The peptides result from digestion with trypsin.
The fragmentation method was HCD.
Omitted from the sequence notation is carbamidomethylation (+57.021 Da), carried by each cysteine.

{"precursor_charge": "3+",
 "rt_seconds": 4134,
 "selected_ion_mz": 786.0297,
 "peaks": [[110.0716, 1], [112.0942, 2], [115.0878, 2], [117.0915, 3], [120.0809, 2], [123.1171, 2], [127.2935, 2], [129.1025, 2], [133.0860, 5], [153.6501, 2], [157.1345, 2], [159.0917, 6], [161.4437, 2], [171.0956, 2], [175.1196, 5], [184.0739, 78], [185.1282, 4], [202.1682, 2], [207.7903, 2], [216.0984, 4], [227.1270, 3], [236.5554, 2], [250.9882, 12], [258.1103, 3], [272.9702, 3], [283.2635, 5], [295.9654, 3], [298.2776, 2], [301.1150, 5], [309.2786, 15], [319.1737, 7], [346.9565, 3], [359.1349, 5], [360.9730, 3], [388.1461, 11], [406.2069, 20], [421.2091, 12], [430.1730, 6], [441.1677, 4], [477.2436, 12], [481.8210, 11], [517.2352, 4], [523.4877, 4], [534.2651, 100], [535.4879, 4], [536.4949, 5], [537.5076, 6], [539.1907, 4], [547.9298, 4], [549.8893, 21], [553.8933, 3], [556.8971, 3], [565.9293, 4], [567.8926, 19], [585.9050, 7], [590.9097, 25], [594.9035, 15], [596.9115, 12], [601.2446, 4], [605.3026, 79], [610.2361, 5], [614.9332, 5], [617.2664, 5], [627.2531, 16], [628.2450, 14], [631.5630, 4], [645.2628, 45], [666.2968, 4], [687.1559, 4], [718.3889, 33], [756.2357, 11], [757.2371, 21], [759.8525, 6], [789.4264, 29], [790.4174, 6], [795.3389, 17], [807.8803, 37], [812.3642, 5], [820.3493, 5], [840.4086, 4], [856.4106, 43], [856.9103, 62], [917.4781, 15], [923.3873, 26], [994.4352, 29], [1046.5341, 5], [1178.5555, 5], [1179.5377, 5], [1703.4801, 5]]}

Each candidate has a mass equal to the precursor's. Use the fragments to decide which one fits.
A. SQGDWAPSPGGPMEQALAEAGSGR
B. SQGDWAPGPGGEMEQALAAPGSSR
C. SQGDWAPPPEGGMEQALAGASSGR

The peptide is SQGDWAPPPEGGMEQALAGASSGR (C). Matched b and y fragment ions: 7 for A, 7 for B and 15 for C.

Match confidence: confident
Fragment annotation: 534.2651 y6, 605.3026 y7, 856.9103 y18++ isotope, 645.2628 b6, 856.4106 y18++, 807.8803 y17++, 718.3889 y8, 789.4264 y9, 406.2069 y4, 627.2531 b6-H2O, 917.4781 y10, 628.2450 b6-NH3, 477.2436 y5, 421.2091 PPPE internal, 388.1461 b4, 319.1737 y3, 430.1730 GDWA internal, 159.0917 immonium W, 617.2664 a6, 175.1196 y1, 1046.5341 y11, 359.1349 GDW internal, 301.1150 QGD internal, 216.0984 b2, 517.2352 y6-NH3, 185.1282 AL internal, 258.1103 EQ internal, 157.1345 AL-CO internal